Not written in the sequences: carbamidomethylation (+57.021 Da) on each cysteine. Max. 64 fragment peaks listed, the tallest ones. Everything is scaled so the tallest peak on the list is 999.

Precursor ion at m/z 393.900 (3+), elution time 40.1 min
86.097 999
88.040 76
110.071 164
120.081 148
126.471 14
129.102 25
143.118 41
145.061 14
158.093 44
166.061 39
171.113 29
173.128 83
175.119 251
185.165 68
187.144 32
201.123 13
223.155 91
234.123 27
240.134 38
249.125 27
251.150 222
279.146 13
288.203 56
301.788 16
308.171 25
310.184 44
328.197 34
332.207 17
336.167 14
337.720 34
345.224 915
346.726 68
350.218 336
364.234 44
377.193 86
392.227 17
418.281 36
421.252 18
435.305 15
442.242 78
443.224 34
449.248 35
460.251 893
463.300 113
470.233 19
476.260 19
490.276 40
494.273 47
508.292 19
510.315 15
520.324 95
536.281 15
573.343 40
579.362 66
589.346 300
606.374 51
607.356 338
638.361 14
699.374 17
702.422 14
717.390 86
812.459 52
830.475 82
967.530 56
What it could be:
  VIHIGSIDGIR, 0.99
PTMs: none; Monoisotopic mass: 1178.6772 Da; Share of listed intensity explained: 85%; Protein match: Ketoreductase domain-containing protein (SMACR_08374, A0A8S8ZRU2); Protein positions: 193-203; Precursor neutral mass: 1178.678 Da
Annotated peaks:
immonium L/I	86.10
y3+	345.22
y4+	460.25
b6+	607.36
b3+	350.22
b6-H2O+	589.35
y1+	175.12
internal-IH	251.15
immonium H	110.07
b4+	463.30
b5+	520.32
internal-IH-CO	223.16
y7+	717.39
internal-SI-CO	173.13
y8+	830.48
y4-H2O+	442.24
immonium D	88.04
a2+	185.17
a6+	579.36
y9+	967.53
y2+	288.20
y8-H2O+	812.46
y1-NH3+	158.09
internal-IHI	364.23
internal-IG-CO	143.12
y4-NH3+	443.22
y3-NH3+	328.20
internal-IG	171.11
internal-HIG	308.17
internal-IHIG	421.25
y7-H2O+	699.37
b3-H2O+	332.21
a4+	435.31
internal-GS	145.06
internal-SI	201.12

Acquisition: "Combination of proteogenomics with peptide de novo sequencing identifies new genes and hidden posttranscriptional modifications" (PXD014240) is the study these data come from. This sample is of Sordaria macrospora origin. For digestion, trypsin was used.